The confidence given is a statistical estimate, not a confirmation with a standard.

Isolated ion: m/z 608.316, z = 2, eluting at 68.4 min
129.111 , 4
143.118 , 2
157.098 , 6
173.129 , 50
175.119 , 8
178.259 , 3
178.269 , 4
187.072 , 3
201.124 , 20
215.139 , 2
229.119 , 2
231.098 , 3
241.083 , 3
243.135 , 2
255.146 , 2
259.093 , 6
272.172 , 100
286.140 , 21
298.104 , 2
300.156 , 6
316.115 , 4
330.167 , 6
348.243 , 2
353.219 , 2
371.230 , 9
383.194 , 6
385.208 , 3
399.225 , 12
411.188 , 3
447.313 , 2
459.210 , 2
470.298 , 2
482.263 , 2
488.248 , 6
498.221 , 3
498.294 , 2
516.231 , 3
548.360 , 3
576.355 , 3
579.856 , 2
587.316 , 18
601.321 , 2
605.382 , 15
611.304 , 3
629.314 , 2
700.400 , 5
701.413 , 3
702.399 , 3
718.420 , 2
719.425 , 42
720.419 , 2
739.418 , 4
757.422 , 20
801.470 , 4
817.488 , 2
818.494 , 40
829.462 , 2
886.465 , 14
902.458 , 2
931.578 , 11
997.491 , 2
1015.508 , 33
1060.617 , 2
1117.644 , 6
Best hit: TVEEGIVTDPR (0.99)
Formula: C51H86N14O20 | Bond coverage: 8 of 10 | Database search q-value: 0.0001 | Protein's organism: Rhizobium etli | Order taken from the database: T1-V2, T8-D9
Annotated peaks: y2 272.172, a2 173.129, y9 1015.508, y7 757.422, b2 201.124, y5 587.316, y8 886.465, internal-EGIV 399.225, internal-GIVT 371.230, y1 175.119, internal-EGI 300.156, y4 488.248, b3 330.167, internal-EE 259.093, y6 700.400, internal-EEG 316.115, y7-H2O 739.418, b6-H2O 611.304, b5-H2O 498.221, internal-EE-H2O 241.083, internal-EE-CO 231.098, b5 516.231, internal-EG 187.072, y9-H2O 997.491, b6 629.314, y2-NH3 255.146, internal-VE 229.119, a6 601.321, b4 459.210, internal-EEG-H2O 298.104

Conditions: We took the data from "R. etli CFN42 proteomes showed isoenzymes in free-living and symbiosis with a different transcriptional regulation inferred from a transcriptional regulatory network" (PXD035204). Organism of origin: Rhizobium etli CFN 42. Recorded for this sample: strain: CFN42; material: free-living cells; setting: free-living culture; time: 6 h growth; medium: minimal medium with ammonium chloride and succinate. The protease used was trypsin. Acquisition: HCD on LTQ.